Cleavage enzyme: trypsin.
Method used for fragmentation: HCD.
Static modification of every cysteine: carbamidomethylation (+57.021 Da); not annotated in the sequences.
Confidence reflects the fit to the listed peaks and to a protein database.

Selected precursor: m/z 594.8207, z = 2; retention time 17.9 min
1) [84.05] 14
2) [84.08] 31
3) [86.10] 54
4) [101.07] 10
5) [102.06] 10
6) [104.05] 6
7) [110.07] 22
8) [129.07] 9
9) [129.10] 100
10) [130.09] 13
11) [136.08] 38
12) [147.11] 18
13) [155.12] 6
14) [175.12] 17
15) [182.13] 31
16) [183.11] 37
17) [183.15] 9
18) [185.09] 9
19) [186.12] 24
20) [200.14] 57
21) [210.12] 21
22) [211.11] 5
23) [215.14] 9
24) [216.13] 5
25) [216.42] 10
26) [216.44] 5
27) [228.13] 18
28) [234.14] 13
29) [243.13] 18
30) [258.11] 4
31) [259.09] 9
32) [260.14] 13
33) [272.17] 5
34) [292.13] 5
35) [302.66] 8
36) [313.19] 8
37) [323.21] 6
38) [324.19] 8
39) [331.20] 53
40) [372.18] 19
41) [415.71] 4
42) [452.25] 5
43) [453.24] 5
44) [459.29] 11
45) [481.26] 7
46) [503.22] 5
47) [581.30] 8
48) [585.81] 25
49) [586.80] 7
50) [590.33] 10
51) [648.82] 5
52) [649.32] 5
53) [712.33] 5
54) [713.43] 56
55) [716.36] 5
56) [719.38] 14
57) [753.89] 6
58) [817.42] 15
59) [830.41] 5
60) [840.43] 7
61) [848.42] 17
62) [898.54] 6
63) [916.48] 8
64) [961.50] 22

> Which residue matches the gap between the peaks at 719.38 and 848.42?
It works out to 129.04, which fits glutamate (E) (residue mass 129.04).

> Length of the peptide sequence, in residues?
Its length is 10 residues.

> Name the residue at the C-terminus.
The residue is lysine (K).

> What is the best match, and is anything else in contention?
QVLEEMKPSK (0.99)

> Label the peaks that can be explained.
147.11 = y1, 234.14 = y2, 331.20 = y3, 459.29 = y4, 590.33 = y5, 719.38 = y6, 848.42 = y7, 961.50 = y8, 481.26 = y8^2, 228.13 = b2, 129.10 = y1-H2O, 130.09 = y1-NH3, 216.13 = y2-H2O, 313.19 = y3-H2O, 830.41 = y7-H2O, 415.71 = y7-H2O^2, 210.12 = b2-H2O, 211.11 = b2-NH3, 323.21 = b3-H2O, 324.19 = b3-NH3, 452.25 = b4-H2O, 453.24 = b4-NH3, 581.30 = b5-H2O, 712.33 = b6-H2O, 840.43 = b7-H2O, 101.07 = a1, 200.14 = a2, 585.81 = precursor-H2O^2, 185.09 = internal PS, 215.14 = internal LE-CO, 243.13 = internal LE, 259.09 = internal EE, 260.14 = internal MK, 372.18 = internal LEE, 503.22 = internal LEEM, 84.05 = Imm-E-H2O, 84.08 = Imm-K-NH3, 86.10 = Imm-L/I, 102.06 = Imm-E, 104.05 = Imm-M

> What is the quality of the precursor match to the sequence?
Using the theoretical m/z of 594.8183, one obtains an error of +4.1 ppm.

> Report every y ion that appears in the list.
y1, y2, y3, y4, y5, y6, y7 and y8.

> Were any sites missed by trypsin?
No site was missed.

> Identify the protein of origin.
mRNA export protein rae1 (EmuJ_000796200, A0A068Y6G8), residues 352 to 361.